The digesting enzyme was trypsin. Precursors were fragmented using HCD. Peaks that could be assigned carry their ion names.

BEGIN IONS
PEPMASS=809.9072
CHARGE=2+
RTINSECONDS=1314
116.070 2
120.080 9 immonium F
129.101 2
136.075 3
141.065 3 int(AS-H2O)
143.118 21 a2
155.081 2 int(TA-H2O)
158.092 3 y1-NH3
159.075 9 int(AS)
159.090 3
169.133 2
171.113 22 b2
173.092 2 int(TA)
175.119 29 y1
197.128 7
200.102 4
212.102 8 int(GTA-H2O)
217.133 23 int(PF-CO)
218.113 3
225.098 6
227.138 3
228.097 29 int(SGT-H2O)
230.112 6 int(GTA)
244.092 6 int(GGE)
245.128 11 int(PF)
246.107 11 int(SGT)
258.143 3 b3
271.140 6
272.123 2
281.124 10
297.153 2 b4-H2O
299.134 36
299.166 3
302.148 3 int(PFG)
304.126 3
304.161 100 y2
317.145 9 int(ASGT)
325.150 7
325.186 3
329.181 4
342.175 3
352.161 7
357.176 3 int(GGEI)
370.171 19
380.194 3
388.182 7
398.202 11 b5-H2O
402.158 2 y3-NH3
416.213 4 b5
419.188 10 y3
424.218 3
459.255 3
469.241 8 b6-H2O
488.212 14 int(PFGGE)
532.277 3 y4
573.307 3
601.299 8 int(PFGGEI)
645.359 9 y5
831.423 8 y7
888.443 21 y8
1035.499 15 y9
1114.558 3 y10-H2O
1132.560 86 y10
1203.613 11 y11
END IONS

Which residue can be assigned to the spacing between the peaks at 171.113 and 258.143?
The two peaks differ by 87.030; this matches serine (S), residue mass 87.032.

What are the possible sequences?
1) VASGTAPFGGEIIDER (confidence 0.99)